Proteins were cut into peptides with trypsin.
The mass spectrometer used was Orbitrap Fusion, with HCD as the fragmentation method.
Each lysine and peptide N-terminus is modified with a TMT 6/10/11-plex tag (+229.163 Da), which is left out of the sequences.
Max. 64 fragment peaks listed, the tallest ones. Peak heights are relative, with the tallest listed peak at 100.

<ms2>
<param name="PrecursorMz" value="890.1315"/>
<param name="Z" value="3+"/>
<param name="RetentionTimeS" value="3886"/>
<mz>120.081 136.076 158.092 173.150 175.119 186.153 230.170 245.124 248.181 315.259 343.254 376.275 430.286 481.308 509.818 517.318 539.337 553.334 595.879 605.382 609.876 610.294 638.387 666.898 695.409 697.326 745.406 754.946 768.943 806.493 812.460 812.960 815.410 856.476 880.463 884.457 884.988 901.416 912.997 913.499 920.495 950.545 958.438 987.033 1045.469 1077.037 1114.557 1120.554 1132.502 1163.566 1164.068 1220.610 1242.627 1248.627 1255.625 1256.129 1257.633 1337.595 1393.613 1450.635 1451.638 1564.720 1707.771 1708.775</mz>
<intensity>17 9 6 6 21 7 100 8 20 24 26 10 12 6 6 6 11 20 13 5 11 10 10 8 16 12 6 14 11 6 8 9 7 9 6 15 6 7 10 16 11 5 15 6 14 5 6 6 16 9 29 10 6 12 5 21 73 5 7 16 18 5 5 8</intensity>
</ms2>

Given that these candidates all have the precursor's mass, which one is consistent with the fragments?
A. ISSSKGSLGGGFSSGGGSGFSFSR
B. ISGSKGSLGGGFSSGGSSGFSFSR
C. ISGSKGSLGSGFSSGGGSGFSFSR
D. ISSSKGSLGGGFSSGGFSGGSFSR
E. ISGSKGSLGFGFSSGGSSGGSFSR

Best fit: D

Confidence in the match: 0.99
Interpreted peaks: 230.17 (intact tag) | 343.25 (b1) | 315.26 (a1) | 175.12 (y1) | 553.33 (b7^2+) | 1451.64 (y16 isotope) | 120.08 (imm F) | 1450.64 (y16) | 695.41 (b11^2+) | 1132.50 (y12) | 913.50 (b16^2+ isotope) | 884.46 (prec-NH3^3+) | 958.44 (y10) | 1045.47 (y11) | 697.33 (y7) | 430.29 (b2) | 768.94 (b12^2+) | 609.88 (b8^2+) | 638.39 (b9^2+) | 610.29 (y6) | 913.00 (b16^2+) | 1163.57 (y23^2+) | 812.96 (b13^2+ isotope) | 245.12 (y2-NH3) | 812.46 (b13^2+) | 1708.78 (y19 isotope) | 666.90 (b10^2+) | 901.42 (y9) | 1393.61 (y15) | 517.32 (b3) | 509.82 (b6^2+) | 158.09 (y1-NH3) | 481.31 (b5^2+) | 1707.77 (y19)